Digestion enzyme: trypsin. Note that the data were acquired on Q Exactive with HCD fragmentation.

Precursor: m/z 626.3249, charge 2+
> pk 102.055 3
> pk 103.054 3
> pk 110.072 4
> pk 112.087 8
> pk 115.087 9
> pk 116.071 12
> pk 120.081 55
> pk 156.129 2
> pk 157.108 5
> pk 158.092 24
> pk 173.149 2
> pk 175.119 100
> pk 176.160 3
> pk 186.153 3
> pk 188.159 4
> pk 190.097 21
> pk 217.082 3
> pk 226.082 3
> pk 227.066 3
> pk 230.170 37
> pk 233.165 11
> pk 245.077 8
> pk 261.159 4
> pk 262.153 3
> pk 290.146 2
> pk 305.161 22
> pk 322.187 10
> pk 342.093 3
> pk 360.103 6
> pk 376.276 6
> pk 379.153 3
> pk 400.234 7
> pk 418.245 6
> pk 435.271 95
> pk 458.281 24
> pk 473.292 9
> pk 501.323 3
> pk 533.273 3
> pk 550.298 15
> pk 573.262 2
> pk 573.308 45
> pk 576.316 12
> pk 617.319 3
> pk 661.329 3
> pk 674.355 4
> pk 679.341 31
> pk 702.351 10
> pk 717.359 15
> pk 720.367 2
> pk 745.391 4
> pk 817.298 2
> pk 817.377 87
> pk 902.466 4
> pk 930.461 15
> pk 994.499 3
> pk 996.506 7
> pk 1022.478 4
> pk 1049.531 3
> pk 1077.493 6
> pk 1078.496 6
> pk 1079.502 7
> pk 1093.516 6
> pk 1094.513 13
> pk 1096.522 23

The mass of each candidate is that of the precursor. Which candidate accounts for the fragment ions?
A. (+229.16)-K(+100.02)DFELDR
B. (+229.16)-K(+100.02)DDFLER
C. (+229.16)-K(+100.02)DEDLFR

C, namely (+229.16)-K(+100.02)DEDLFR.

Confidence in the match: fairly confident
Labelled peaks: 102.06 = immonium E, 112.09 = immonium R-17, 120.08 = immonium F, 157.11 = y1-18, 158.09 = y1-17, 175.12 = y1, 217.08 = internal DE-28, 227.07 = internal DE-18, 230.17 = whole tag, 233.17 = internal LF-28, 245.08 = internal DE, 261.16 = internal LF, 305.16 = y2-17, 322.19 = y2, 342.09 = internal DED-18, 360.10 = internal DED, 418.25 = y3-17, 435.27 = y3, 458.28 = b1, 533.27 = y4-17, 550.30 = y4, 573.31 = b2, 617.32 = prec-18^2+, 661.33 = y5-18, 674.36 = a3, 679.34 = y5, 702.35 = b3, 817.38 = b4, 902.47 = a5, 930.46 = b5